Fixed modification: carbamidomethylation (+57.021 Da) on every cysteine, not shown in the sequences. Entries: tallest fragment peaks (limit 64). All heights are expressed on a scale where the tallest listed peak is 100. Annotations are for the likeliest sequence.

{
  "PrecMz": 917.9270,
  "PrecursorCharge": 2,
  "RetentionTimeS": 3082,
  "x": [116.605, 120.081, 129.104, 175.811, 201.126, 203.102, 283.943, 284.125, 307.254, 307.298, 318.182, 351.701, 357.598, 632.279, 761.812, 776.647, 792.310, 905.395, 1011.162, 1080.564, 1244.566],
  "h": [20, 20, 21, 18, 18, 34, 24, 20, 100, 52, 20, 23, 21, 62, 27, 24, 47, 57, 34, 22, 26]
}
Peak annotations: 632.279 (y5), 792.310 (y6), 905.395 (y7), 1244.566 (y10), 318.182 (b3), 284.125 (int. GPE), 120.081 (immonium F)
Putative peptide: GFITDGPEILCPECAR, 90%
Mods: only the fixed ones | Elemental formula: C78H123N21O26S2 | Precursor error: +0.3 ppm | Backbone bonds with an ion: 5 of 15 | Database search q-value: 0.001 | Precursor neutral mass: 1833.839 Da | Order not fixed by the main ion series: G1-I3, T4-G6, P7-I9, P12-R16

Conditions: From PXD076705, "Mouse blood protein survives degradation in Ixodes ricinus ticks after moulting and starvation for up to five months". Taxon: Ixodes ricinus. The sample: material: whole tick protein extract (pooled ticks). Protease for the digest: trypsin. MS2 spectra: HCD, acquired on Q Exactive HF.